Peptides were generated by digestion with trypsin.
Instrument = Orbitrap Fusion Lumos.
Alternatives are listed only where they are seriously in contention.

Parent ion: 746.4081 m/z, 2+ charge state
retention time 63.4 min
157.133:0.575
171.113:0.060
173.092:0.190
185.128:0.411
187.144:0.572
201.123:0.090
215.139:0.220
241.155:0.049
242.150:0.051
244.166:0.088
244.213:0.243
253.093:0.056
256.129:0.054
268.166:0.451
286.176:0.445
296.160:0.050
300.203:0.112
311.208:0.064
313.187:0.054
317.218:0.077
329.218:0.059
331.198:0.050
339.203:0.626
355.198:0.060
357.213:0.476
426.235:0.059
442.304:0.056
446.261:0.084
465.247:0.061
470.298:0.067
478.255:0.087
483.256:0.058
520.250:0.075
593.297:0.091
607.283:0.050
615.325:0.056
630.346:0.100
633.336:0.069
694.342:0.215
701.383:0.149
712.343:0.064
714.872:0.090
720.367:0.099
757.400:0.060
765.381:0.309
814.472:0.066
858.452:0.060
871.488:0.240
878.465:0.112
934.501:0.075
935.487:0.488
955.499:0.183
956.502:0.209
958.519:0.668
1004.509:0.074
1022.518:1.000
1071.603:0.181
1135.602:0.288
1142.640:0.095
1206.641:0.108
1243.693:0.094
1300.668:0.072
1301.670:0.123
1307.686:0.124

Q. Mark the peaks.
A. 1022.518 = y10, 958.519 = y10-CH4SO, 339.203 = b4-H2O, 157.133 = a2, 187.144 = int. IT-CO, 935.487 = y9, 357.213 = b4, 268.166 = b3-H2O, 286.176 = b3, 185.128 = b2, 765.381 = y7, 1135.602 = y11, 871.488 = y9-CH4SO, 215.139 = int. IT, 694.342 = y6, 173.092 = int. TA, 1071.603 = y11-CH4SO, 701.383 = y7-CH4SO, 1307.686 = y13, 878.465 = y8, 1206.641 = y12, 630.346 = y6-CH4SO, 1142.640 = y12-CH4SO, 1243.693 = y13-CH4SO, 593.297 = y5, 201.123 = int. IS, 446.261 = y4, 317.218 = y3, 1004.509 = y10-H2O, 470.298 = b5, 814.472 = y8-CH4SO, 171.113 = int. GL, 329.218 = a4, 442.304 = a5, 242.150 = int. GLA

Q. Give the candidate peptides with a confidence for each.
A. AITAISGLATM[Oxidation]EGLK
Conf.: 99%

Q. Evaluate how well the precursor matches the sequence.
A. With a calculated m/z of 746.4080, the error comes to +0.1 ppm.

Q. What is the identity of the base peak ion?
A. The annotation at m/z 1022.518 is y10, which stands for the last 10 residues (SGLATMEGLK), charge 1+.